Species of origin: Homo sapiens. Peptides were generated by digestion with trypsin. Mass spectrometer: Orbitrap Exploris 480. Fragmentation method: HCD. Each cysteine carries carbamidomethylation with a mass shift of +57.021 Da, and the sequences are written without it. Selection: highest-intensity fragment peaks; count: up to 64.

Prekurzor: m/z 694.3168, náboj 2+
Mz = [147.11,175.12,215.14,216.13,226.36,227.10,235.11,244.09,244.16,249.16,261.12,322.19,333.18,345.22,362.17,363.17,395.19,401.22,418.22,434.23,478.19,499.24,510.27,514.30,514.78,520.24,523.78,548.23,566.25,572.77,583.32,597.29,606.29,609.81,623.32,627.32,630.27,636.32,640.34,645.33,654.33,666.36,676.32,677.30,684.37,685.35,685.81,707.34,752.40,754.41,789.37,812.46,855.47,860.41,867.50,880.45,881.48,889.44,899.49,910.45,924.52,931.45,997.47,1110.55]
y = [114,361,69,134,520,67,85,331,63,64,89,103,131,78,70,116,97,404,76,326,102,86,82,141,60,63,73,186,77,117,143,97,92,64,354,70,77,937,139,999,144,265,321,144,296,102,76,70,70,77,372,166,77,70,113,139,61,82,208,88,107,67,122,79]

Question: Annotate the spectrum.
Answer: {"175.12": "y1", "244.09": "b3", "401.22": "y3", "478.19": "b5", "499.24": "y8++", "514.30": "y4", "523.78": "y9-H3PO4++", "572.77": "y9++", "583.32": "y5-H3PO4", "606.29": "b6", "609.81": "y11-H3PO4++", "645.33": "precursor-H3PO4++", "684.37": "y6-H3PO4", "685.81": "precursor-NH3++", "707.34": "b7", "812.46": "y7-H3PO4", "889.44": "b9-H3PO4", "899.49": "y8-H3PO4", "910.45": "y7", "997.47": "y8"}

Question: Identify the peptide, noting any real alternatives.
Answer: AGDFSKTS(ph)LPER (confident, 98%)

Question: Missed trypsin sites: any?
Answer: 1, on the C-terminal side of K6.

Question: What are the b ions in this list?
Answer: b3, b5, b6 and b7.

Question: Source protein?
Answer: NEDD4-binding protein 3 (N4BP3, O15049), residues 94 to 105.

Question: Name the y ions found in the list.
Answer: y1, y3, y4, y7, y8 and y9.